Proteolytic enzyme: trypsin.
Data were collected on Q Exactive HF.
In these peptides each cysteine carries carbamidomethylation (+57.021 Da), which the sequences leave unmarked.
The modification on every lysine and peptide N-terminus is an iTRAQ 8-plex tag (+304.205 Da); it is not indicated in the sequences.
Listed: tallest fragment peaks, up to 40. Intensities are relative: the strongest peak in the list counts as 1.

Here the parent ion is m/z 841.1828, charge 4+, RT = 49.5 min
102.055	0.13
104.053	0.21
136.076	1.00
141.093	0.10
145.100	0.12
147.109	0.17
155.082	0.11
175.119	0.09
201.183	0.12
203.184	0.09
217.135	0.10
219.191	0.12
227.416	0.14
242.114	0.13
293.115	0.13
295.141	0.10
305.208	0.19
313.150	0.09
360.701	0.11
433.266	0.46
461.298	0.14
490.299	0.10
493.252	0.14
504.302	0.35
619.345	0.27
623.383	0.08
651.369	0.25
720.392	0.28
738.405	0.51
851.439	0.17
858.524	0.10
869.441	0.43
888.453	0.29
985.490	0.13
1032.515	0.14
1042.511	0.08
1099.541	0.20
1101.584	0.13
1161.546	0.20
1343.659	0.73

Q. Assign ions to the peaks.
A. 175.119 is y1 +R, 490.299 is y4 +LTT, 619.345 is y5 +E, 888.453 is y8 +PGD, 985.490 is y9 +P, 493.252 is y9++, 1042.511 is y10 +G, 1099.541 is y11 +G, 1343.659 is y13 +PF, 433.266 is b1 +Q, 504.302 is b2 +A, 651.369 is b3 +F, 738.405 is b4 +S, 869.441 is b5 +M, 1032.515 is b6 +Y, 1161.546 is b7 +E, 720.392 is b4-H2O, 851.439 is b5-H2O, 623.383 is a3, 155.082 is int. PG, 242.114 is int. PGS, 293.115 is int. YE, 313.150 is int. PGSA, 102.055 is imm. E, 104.053 is imm. M, 136.076 is imm. Y

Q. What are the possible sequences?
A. QAFSMYEPGSALKPFGGPPGDELTTR [high, 99%]